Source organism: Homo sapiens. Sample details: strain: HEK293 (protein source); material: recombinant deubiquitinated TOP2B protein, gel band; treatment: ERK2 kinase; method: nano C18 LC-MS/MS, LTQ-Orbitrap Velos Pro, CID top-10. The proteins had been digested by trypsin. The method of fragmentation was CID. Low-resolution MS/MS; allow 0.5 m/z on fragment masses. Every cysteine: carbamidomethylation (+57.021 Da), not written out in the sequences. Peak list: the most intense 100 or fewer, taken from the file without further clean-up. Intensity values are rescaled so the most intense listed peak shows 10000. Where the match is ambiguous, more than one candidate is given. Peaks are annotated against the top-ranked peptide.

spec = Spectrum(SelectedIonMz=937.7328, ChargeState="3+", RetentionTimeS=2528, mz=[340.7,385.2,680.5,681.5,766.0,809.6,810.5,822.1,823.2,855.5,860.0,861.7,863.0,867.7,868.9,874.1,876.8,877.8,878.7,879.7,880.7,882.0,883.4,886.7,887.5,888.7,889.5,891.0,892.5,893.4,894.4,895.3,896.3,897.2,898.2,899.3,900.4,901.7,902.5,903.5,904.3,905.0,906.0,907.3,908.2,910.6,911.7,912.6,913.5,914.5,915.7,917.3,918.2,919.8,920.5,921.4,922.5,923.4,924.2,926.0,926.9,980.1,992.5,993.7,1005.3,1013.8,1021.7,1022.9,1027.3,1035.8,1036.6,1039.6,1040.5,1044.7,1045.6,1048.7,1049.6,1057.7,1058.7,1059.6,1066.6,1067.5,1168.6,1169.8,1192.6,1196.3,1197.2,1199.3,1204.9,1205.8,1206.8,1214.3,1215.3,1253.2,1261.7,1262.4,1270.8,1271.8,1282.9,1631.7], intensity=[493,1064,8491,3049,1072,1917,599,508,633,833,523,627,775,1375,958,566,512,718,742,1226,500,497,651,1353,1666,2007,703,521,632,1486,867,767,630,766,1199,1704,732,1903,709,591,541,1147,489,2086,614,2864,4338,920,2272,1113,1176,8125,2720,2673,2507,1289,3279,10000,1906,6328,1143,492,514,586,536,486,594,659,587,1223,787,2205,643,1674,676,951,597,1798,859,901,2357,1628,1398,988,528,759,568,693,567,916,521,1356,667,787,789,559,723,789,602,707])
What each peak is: none
Likeliest peptide: no confident match